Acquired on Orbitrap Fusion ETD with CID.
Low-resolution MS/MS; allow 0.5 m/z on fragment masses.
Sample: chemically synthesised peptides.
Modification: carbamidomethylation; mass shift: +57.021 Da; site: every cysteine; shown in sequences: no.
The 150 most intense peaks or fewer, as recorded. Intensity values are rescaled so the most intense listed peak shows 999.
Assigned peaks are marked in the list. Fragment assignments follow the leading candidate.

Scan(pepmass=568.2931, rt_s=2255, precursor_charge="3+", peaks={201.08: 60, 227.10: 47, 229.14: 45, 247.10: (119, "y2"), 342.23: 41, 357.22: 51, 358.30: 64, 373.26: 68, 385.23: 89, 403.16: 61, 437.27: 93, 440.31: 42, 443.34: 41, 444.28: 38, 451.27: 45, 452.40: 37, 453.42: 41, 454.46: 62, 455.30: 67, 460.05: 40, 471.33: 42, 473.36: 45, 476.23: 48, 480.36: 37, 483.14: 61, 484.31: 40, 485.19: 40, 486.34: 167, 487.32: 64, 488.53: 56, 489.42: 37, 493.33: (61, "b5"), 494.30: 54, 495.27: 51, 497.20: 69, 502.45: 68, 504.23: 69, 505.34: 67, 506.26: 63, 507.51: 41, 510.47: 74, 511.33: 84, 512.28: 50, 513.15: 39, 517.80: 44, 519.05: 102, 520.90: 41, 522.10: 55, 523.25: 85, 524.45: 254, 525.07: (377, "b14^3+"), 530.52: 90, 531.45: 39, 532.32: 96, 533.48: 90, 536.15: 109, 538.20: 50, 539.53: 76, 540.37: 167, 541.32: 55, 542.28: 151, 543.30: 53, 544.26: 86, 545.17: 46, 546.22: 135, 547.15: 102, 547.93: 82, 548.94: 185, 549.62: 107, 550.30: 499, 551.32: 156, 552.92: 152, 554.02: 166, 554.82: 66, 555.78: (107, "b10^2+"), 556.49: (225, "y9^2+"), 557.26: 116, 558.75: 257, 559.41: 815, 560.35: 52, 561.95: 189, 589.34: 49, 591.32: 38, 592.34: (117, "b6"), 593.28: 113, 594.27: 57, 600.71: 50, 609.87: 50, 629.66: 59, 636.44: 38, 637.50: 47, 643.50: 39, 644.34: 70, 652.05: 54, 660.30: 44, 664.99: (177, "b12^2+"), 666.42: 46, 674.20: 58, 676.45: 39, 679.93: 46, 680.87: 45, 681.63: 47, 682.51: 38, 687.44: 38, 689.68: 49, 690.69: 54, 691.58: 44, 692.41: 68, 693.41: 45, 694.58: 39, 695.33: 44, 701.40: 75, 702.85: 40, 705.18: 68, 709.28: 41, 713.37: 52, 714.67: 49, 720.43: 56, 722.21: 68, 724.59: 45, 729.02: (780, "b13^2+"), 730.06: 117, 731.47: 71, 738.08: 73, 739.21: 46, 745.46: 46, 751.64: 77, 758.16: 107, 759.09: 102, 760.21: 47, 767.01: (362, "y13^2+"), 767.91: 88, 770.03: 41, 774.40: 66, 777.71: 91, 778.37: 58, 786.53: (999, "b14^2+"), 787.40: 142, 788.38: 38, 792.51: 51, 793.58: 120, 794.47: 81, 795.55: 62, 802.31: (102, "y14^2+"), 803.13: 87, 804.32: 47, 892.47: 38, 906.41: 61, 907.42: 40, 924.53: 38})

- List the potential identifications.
  VAKPPVM(ox)SFHFAQDL, very strong

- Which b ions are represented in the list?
  b5, b6, b10, b12, b13 and b14.